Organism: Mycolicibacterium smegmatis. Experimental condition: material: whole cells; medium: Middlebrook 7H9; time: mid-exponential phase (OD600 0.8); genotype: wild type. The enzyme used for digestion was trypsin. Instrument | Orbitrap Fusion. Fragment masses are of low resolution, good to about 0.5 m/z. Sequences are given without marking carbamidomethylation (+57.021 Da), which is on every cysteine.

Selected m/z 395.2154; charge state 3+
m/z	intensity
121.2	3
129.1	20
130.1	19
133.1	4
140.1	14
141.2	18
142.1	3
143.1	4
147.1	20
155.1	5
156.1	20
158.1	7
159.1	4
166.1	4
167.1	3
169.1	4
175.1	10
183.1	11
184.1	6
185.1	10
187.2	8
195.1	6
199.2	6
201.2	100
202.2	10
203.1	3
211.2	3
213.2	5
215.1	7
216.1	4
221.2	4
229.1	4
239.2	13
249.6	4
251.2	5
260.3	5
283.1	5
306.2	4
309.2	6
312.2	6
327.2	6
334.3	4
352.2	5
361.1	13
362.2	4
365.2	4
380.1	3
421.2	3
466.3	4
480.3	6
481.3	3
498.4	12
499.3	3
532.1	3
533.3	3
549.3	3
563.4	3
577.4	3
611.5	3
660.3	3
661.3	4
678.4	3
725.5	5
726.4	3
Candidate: DIETNLHTLK - confident, 99%
Formula: C51H86N14O18
Intensity explained: 38%
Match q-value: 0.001
Protein match: Oxidoreductase YdbC (MSMEG_2475, A0QV76)
Protein positions: 107-116
Order taken from the database: D1-I2, E3-T4
Peak annotations: 201.2 a2; 129.1 y1-H2O; 147.1 y1; 361.1 y3; 498.4 y4; 725.5 y6; 260.3 y2; 362.2 y3 M+1; 229.1 b2; 499.3 y4 M+1; 611.5 y5